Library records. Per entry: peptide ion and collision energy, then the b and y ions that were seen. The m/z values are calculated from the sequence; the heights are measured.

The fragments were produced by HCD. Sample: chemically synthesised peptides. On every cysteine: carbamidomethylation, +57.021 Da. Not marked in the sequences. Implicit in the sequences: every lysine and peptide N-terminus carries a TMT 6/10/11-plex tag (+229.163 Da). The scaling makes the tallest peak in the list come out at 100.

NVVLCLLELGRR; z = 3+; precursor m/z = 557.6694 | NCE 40
542.350  100 "b3"
443.282  85 "b2"
655.434  73 "b4"
175.119  59 "y1"
815.465  45 "b5"
344.213  29 "b1"
251.166  25 "y4^2"
928.549  17 "b6"
630.368  16 "y5"
501.326  15 "y4"
743.452  14 "y6"
372.230  9 "y6^2"
388.242  9 "y3"
614.863  7 "y10^2"
664.398  7 "y11^2"
748.945  7 "b11^2"
315.688  6 "y5^2"
428.772  6 "y7^2"
508.787  6 "y8^2"
1016.567  6 "y8"
565.329  5 "y9^2"
856.536  5 "y7"
1129.651  5 "y9"
1041.633  4 "b7"
1170.675  4 "b8"
1228.719  3 "y10"
331.220  2 "y2"
166.114  1 "y2^2"
194.624  1 "y3^2"
1340.781  1 "b10"

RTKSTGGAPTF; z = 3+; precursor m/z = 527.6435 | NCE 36
609.372  100 "b8^2"
573.853  42 "b7^2"
166.086  18 "y1"
708.422  14 "b10^2"
364.187  10 "y3"
657.898  8 "b9^2"
267.134  7 "y2"
545.343  3 "b6^2"
1217.737  2 "b8"

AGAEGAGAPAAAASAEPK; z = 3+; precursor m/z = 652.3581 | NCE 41
473.328  100 "y2"
814.426  83 "b8"
743.389  44 "b7"
376.276  22 "y1"
615.330  12 "b5"
760.440  12 "y5"
686.367  10 "b6"
673.408  9 "y4"
602.371  8 "y3"
558.308  7 "b4"
429.266  6 "b3"
831.477  6 "y6"
982.516  4 "b10"
237.168  3 "y2^2"
902.514  3 "y7"
301.207  2 "b1"
358.229  2 "b2"
1053.553  2 "b11"
1124.590  1 "b12"

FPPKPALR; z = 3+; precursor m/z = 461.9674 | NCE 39
504.332  100 "y7^2"
464.805  46 "b4^2"
175.119  36 "y1"
377.239  36 "b1"
548.850  19 "b6^2"
455.805  15 "y6^2"
605.392  7 "b7^2"
1007.656  5 "y7"
910.604  4 "y6"
407.279  1 "y5^2"

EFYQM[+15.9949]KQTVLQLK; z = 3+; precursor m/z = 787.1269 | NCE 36
376.276  100 "y1"
730.502  66 "y4"
489.360  57 "y2"
617.418  50 "y3"
359.213  45 "b1"
829.571  30 "y5"
930.619  28 "y6"
506.281  23 "b2"
669.345  23 "b3"
815.439  20 "b9^2"
797.403  19 "b4"
1058.677  18 "y7"
871.981  14 "b10^2"
715.381  13 "b7^2"
708.471  12 "y8^2"
936.010  10 "b11^2"
651.352  9 "b6^2"
1001.084  9 "y12^2"
927.550  8 "y11^2"
992.553  7 "b12^2"
781.989  5 "y9^2"
415.289  3 "y5^2"

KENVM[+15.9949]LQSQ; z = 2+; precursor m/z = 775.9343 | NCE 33
659.384  100 "b7^2"
538.812  46 "b5^2"
702.900  45 "b8^2"
595.354  44 "b6^2"
234.108  22 "y2"
465.295  19 "b4^2"
147.076  14 "y1"
929.582  13 "b4"
1076.617  10 "b5"
362.167  8 "y3"
716.471  8 "b2"
830.514  7 "b3"
1189.702  7 "b6"
587.428  6 "b1"
1317.760  5 "b7"
475.251  3 "y4"
622.286  1 "y5"

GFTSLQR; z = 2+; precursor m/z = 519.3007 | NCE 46
175.119  100 "y1"
622.340  64 "b4"
535.308  50 "b3"
604.341  38 "y5"
434.260  35 "b2"
287.192  29 "b1"
303.178  10 "y2"
735.424  8 "b5"
416.262  7 "y3"
503.294  7 "y4"
751.410  3 "y6"

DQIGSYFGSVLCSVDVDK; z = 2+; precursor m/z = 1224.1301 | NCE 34
376.276  100 "y1"
473.256  58 "b2"
345.197  53 "b1"
590.371  43 "y3"
586.340  28 "b3"
491.303  26 "y2"
730.393  20 "b5"
705.398  19 "y4"
893.457  19 "b6"
643.361  18 "b4"
1040.525  11 "b7"
1051.529  11 "y7"
891.498  10 "y6"
1184.578  9 "b9"
1164.613  7 "y8"
1097.547  6 "b8"
1283.647  6 "b10"
1407.735  5 "y11"
804.466  4 "y5"
1556.762  4 "b12"
1396.731  3 "b11"
1263.682  2 "y9"
1350.714  2 "y10"
1554.803  2 "y12"
1857.889  2 "b15"

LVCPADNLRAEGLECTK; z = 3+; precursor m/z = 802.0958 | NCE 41
343.254  100 "b1"
442.323  56 "b2"
602.353  53 "b3"
376.276  35 "y1"
760.409  28 "y11^2"
885.470  26 "b6"
637.354  25 "y3"
477.323  20 "y2"
766.397  19 "y4"
936.502  17 "y6"
999.513  11 "b7"
1136.582  11 "y8"
770.443  10 "b5"
901.967  10 "y14^2"
1031.517  8 "y16^2"
1065.545  7 "y7"
634.853  6 "b9^2"
734.893  6 "b11^2"
879.481  5 "y5"
884.467  5 "b14^2"
703.387  4 "y10^2"
981.982  4 "y15^2"
763.403  3 "b12^2"
1112.597  3 "b8"
646.845  2 "y9^2"
699.406  2 "b4"

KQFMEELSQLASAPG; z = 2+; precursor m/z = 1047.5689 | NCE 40
173.092  100 "y2"
682.886  98 "b7^2"
726.402  83 "b8^2"
790.431  35 "b9^2"
587.428  33 "b1"
1251.681  30 "b6"
715.487  26 "b2"
862.555  24 "b3"
1122.638  22 "b5"
993.596  13 "b4"
244.129  9 "y3"
1364.765  9 "b7"
1451.797  7 "b8"
846.973  4 "b10^2"
1579.855  4 "b9"

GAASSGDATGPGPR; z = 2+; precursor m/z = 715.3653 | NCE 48
655.352  100 "y7"
775.378  98 "b7"
358.229  64 "b2"
287.192  58 "b1"
429.266  48 "b3"
426.246  33 "y4"
516.298  30 "b4"
483.267  28 "y5"
175.119  24 "y1"
272.172  19 "y2"
846.415  19 "b8"
603.330  15 "b5"
660.351  12 "b6"
1004.485  10 "b10"
584.315  9 "y6"
947.463  9 "b9"
914.433  6 "y10"
1001.465  6 "y11"
329.193  5 "y3"
1072.502  5 "y12"
770.379  4 "y8"
827.401  4 "y9"

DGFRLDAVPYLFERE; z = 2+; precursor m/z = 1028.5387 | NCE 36
856.444  100 "y14^2"
1123.578  32 "y9"
933.499  26 "b6"
304.162  19 "y2"
953.473  16 "y7"
738.906  15 "b11^2"
345.197  11 "b1"
682.364  11 "b10^2"
955.012  11 "b14^2"
812.440  8 "b12^2"
876.962  8 "b13^2"
1103.605  8 "b8"
705.388  6 "b4"
1004.536  6 "b7"
600.832  5 "b9^2"
1351.689  5 "y11"
552.306  4 "b8^2"
1238.605  4 "y10"
433.204  3 "y3"
549.287  3 "b3"
580.273  3 "y4"
693.357  3 "y5"
1052.541  3 "y8"
148.060  2 "y1"
818.472  2 "b5"
402.219  1 "b2"

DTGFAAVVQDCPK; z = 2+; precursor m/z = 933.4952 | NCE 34
633.359  100 "y3"
473.328  97 "y2"
792.409  69 "b6"
891.477  62 "b7"
721.372  49 "b5"
345.197  41 "b1"
650.335  38 "b4"
376.276  32 "y1"
876.445  29 "y5"
975.513  29 "y6"
990.546  27 "b8"
1233.631  25 "b10"
748.386  24 "y4"
446.245  21 "b2"
503.266  21 "b3"
1074.582  11 "y7"
1145.619  11 "y8"
1118.604  8 "b9"
1216.656  7 "y9"
1393.662  4 "b11"
1521.793  4 "y12"
1420.746  2 "y11"
1363.724  1 "y10"

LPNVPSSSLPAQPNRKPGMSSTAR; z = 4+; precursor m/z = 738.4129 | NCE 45
343.254  100 "b1"
554.350  88 "b3"
653.418  46 "b4"
175.119  30 "y1"
806.383  15 "y8"
913.996  12 "y15^2"
440.307  7 "b2"
246.156  4 "y2"
765.922  4 "y12^2"
1149.613  4 "y20^2"
347.204  3 "y3"
521.268  3 "y5"
1011.567  3 "b8"
1163.640  3 "y9"
434.236  2 "y4"
582.324  2 "y9^2"
660.374  2 "y10^2"
924.535  2 "b7"
1057.571  2 "y18^2"
1101.087  2 "y19^2"
609.667  1 "y15^3"
709.330  1 "y7"
865.470  1 "y14^2"
970.539  1 "y16^2"
1014.055  1 "y17^2"